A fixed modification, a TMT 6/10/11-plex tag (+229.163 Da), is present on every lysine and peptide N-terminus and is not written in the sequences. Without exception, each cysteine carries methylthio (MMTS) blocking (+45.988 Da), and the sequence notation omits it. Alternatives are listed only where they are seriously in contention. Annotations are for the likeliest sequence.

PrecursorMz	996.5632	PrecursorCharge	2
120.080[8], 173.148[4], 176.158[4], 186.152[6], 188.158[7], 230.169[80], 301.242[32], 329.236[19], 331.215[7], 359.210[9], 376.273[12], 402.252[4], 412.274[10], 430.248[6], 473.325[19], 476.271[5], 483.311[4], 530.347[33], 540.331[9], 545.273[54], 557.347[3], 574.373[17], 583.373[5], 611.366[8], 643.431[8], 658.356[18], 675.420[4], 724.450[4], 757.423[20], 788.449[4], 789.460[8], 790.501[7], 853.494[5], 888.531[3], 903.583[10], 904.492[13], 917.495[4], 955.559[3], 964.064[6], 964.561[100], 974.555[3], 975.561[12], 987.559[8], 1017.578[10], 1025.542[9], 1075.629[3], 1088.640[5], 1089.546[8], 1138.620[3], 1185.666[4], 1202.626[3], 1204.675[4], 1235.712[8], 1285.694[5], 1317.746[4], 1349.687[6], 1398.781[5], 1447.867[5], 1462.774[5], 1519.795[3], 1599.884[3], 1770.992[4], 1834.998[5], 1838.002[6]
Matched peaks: 120.080 -> F immonium, 230.169 -> whole tag, 301.242 -> a1, 329.236 -> b1, 376.273 -> y1, 412.274 -> b2-CH4SO, 473.325 -> y2, 476.271 -> b2, 483.311 -> b3-CH4SO, 530.347 -> y3, 540.331 -> b4-CH4SO, 611.366 -> b5-CH4SO, 643.431 -> y4, 724.450 -> b6-CH4SO, 788.449 -> b6, 790.501 -> y5, 853.494 -> b7-CH4SO, 903.583 -> y6, 917.495 -> b7, 964.561 -> precursor-CH4SO(2+), 987.559 -> precursor-H2O(2+), 1025.542 -> b9-CH4SO, 1075.629 -> y8, 1089.546 -> b9, 1138.620 -> b10-CH4SO, 1202.626 -> b10, 1204.675 -> y9, 1285.694 -> b11-CH4SO, 1317.746 -> y10, 1349.687 -> b11, 1398.781 -> b12-CH4SO, 1462.774 -> b12, 1519.795 -> b13, 1599.884 -> y14-CH4SO
Peptide matches: {"VM(+15.99)AGALEGDIFIGPK": 0.75, "VM(+15.99)AGALEGDLFIGPK": 0.25}
Neutral mass: 1991.112 Da
Probable second peptide in the scan: EADLVFISVNTPTK, 2+, precursor 996.57. Ions: 430.248 -> b2, 545.273 -> b3, 574.373 -> y3, 658.356 -> b4, 675.420 -> y4, 757.423 -> b5, 789.460 -> y5, 888.531 -> y6, 904.492 -> b6, 975.561 -> y7, 1017.578 -> b7, 1088.640 -> y8, 1235.712 -> y9, 1447.867 -> y11

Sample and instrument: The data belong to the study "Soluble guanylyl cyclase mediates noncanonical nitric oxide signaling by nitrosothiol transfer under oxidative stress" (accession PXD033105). The study's record names Mus musculus and Rattus norvegicus. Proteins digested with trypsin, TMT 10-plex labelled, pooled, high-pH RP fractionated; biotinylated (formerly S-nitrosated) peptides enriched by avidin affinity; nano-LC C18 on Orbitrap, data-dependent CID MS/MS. Proteins were proteolysed with trypsin. Instrument | Q Exactive HF.